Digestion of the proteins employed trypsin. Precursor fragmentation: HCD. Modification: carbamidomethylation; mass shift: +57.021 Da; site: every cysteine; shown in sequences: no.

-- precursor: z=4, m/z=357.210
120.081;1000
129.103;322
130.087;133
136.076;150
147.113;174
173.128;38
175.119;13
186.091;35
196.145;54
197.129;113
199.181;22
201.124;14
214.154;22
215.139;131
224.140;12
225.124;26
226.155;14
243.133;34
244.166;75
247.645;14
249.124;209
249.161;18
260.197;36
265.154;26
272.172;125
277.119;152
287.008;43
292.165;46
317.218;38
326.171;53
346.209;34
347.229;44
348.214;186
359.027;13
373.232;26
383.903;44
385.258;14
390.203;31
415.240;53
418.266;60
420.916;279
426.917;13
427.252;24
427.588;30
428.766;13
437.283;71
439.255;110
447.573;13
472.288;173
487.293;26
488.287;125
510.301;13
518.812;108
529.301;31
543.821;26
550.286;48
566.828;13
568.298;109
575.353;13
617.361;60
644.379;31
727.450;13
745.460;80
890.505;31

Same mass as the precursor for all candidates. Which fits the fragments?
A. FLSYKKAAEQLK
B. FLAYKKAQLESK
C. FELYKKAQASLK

FELYKKAQASLK, choice C. How many b and y ions match? 3 for A, 2 for B and 16 for C.

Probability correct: 0.99
Fragment annotation: 120.081 imm F; 129.103 y1-H2O; 249.124 a2; 147.113 y1; 277.119 b2; 136.076 imm Y; 130.087 y1-NH3; 215.139 int. EL-CO; 518.812 y9^2; 745.460 y7; 437.283 y8^2; 418.266 y4; 617.361 y6; 292.165 int. YK; 347.229 y3; 383.903 y10^3; 260.197 y2; 243.133 int. EL; 346.209 y9^3; 390.203 b3; 529.301 y5-NH3; 225.124 int. EL-H2O; 265.154 y5-NH3^2; 373.232 y7^2; 249.161 y7^3; 201.124 y4-NH3^2; 727.450 y7-H2O; 575.353 y10^2; 428.766 y8-NH3^2; 510.301 y9-NH3^2; 426.917 y11^3